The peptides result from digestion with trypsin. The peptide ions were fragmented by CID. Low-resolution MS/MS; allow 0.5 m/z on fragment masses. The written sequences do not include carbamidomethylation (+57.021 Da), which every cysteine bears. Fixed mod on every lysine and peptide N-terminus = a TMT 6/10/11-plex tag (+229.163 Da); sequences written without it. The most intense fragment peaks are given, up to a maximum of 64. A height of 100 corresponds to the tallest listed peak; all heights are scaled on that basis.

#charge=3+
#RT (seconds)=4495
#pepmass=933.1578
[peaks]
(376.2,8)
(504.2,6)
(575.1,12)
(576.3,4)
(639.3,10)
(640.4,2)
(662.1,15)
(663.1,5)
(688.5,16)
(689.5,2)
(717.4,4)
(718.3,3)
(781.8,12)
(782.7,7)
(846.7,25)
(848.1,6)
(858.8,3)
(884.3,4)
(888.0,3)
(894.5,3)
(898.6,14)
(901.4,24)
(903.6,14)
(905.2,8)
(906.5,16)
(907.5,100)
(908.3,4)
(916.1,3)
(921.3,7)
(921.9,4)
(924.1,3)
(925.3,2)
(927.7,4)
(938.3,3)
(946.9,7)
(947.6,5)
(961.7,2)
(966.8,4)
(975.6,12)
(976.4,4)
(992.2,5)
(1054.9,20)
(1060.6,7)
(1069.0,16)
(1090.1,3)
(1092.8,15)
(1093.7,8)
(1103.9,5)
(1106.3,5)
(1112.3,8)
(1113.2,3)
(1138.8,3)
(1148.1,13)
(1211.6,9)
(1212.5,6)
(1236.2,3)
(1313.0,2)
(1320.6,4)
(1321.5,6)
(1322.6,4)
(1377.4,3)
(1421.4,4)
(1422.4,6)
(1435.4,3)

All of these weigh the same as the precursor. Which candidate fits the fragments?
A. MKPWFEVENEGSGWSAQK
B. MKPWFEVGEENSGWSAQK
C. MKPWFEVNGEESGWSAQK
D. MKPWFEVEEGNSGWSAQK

B = MKPWFEVGEENSGWSAQK.

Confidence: 0.99
Fragment assignments:
ion	m/z
y1	376.2
y2	504.2
y3	575.1
y3 M+1	576.3
b6++	639.3
y4	662.1
y4 M+1	663.1
b7++	688.5
b9++	781.8
b10++	846.7
y5	848.1
y14++	898.6
b11++	903.6
y6	905.2
b12++	946.9
b13++	975.6
b14++	1069.0
y8	1106.3
b17++	1211.6
y11	1421.4